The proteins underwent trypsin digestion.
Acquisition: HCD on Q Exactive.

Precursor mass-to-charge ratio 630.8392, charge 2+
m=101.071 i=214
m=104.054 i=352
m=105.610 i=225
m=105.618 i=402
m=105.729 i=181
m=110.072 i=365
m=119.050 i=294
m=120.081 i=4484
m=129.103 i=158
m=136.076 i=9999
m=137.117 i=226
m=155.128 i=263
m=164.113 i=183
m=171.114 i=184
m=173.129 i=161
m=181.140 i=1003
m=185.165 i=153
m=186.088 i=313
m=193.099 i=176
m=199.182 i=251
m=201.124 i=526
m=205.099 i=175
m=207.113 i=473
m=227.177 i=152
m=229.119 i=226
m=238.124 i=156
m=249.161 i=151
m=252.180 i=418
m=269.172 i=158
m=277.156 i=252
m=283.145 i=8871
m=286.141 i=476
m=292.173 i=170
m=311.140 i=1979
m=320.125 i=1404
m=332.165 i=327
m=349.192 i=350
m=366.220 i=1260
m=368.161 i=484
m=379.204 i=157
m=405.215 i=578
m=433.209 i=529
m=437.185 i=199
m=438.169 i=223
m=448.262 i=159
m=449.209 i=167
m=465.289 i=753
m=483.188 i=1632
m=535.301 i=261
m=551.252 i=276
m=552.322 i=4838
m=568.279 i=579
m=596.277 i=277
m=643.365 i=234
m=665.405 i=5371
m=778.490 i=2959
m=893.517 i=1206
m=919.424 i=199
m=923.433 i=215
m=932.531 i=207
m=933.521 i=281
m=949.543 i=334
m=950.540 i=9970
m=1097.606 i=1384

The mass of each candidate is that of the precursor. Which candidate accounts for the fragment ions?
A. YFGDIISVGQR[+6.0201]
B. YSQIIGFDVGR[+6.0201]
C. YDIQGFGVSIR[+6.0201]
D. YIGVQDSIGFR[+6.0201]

A; YFGDIISVGQR[+6.0201].

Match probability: 0.99
Ions assigned:
y1	181.14
y3	366.22
y4	465.29
y5	552.32
y6	665.41
y7	778.49
y8	893.52
y9	950.54
y10	1097.61
b2	311.14
b3	368.16
b4	483.19
b5	596.28
y1-NH3	164.11
y2-NH3	292.17
y3-NH3	349.19
y4-NH3	448.26
y9-H2O	932.53
y9-NH3	933.52
a2	283.15
a5	568.28
int IS-CO	173.13
int GQ	186.09
int II-CO	199.18
int IS	201.12
int FG	205.10
int II	227.18
int DI	229.12
int GDI	286.14
int FGD	320.13
int FGDI	433.21
immonium Q	101.07
immonium F	120.08
immonium Y	136.08